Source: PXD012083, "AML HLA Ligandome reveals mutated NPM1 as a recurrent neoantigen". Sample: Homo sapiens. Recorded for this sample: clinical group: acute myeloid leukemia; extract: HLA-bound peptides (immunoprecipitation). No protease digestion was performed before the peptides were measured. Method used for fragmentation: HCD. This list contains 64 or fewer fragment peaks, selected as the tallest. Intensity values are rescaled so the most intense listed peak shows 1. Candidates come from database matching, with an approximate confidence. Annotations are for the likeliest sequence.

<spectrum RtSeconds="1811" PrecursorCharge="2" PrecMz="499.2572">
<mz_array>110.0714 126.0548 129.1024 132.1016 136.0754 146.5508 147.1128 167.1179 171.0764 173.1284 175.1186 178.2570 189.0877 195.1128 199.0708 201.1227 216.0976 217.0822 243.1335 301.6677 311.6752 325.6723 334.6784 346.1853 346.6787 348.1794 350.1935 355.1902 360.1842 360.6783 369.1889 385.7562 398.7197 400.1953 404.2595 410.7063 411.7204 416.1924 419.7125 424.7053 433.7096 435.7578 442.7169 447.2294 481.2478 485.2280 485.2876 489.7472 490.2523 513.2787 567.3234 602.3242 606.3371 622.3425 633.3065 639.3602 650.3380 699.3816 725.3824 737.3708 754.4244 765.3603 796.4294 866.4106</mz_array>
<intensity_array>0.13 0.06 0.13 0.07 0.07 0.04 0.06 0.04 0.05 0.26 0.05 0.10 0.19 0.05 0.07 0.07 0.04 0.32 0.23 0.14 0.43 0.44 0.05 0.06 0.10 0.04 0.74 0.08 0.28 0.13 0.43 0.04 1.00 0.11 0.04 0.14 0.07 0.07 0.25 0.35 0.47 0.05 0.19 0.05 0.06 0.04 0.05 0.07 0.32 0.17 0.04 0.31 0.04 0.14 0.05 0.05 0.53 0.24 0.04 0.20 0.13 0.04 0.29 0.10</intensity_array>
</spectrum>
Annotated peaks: {"b5": 650.34, "b7^2+": 433.71, "b5^2+": 325.67, "b6^2+": 369.19, "b7-H2O^2+": 424.71, "prec-H2O^2+": 490.25, "b6-H2O^2+": 360.18, "y2-H2O": 243.13, "b6": 737.37, "b4": 513.28, "a5": 622.34, "y6": 754.42, "b6-NH3^2+": 360.68, "H immonium": 110.07, "b3": 400.20, "b7": 866.41, "y1": 132.10, "b5-NH3": 633.31, "a4": 485.29, "y3": 348.18, "a2": 216.10}
Top hit: NERLHSEL
Assignment confidence: firm, 99%
Competing matches: none close
Molecular formula: C41H68N14O15
Precursor error: +1.0 ppm
Cleavages seen: 6 of 7
Protein match: Sodium channel and clathrin linker 1 (SCLT1, Q96NL6)
Organism: Homo sapiens
Observed mass: 996.500 Da